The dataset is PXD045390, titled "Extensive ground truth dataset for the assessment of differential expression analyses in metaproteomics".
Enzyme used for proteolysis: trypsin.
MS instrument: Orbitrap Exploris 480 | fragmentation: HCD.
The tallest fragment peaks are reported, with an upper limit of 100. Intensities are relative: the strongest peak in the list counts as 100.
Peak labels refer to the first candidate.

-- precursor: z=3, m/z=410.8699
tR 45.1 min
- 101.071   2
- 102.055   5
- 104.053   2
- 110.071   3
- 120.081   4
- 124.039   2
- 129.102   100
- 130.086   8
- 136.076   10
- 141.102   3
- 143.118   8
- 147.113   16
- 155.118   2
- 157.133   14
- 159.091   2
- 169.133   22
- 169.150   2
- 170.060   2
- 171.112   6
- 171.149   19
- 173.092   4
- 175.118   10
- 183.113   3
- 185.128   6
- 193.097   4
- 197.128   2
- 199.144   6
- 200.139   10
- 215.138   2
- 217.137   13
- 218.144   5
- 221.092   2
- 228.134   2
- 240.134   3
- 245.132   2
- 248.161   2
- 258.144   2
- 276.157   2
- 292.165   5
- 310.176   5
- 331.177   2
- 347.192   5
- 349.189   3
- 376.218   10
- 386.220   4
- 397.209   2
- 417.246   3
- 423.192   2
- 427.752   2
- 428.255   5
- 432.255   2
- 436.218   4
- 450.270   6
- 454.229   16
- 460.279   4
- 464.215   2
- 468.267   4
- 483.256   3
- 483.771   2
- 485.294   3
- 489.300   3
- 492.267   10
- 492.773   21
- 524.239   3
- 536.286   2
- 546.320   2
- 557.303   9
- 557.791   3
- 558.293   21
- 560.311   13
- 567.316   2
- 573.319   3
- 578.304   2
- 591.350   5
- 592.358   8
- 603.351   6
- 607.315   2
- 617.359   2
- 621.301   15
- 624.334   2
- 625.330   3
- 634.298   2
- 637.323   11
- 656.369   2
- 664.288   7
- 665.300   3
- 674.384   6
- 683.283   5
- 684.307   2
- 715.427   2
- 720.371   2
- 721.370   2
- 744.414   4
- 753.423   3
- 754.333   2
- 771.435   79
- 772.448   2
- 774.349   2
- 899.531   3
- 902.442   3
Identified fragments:
- y1, 147.11
- y2, 310.18
- y3, 397.21
- y4, 454.23
- y5, 567.32
- y6, 624.33
- b6, 664.29
- y1-H2O, 129.10
- y1-NH3, 130.09
- y2-H2O, 292.17
- y4-H2O, 436.22
- y6-NH3, 607.32
- a2, 173.09
- imm(E), 102.06
- imm(Y), 136.08
Best candidate: AEKDYGLGSYK
Probability correct: 0.90
Monoisotopic mass: 1229.5928 Da; Residues whose order the peaks leave open: A1-Y5
Probable co-eluting peptide: IGYKPAGGISAAK (3+, m/z 411.57): b2 171.11, y4 376.22, y5 489.30, y8 674.38, y9 771.44, y10 899.53